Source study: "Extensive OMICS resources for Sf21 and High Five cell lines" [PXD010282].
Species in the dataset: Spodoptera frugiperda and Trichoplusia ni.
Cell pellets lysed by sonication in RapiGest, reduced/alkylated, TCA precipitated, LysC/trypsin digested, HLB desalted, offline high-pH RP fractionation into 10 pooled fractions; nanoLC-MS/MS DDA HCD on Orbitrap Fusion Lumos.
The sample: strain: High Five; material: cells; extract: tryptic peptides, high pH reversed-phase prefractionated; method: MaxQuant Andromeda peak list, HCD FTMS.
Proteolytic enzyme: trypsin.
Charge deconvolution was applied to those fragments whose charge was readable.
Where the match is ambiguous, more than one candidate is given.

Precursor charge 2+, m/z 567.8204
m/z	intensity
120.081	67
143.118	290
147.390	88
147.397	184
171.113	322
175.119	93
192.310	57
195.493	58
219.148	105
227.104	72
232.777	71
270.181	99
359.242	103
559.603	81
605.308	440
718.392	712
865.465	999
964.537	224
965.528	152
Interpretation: AVVFLMDALR
Posterior probability: 99%
Modified residues: none
Formula: C52H87N13O13S
Explained intensity: 79%
Bond coverage: 6 of 9
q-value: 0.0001
What each peak is: 175.119 y1, 359.242 y3, 605.308 y5, 718.392 y6, 865.465 y7, 964.537 y8, 171.113 b2, 270.181 b3, 143.118 a2, 120.081 F immonium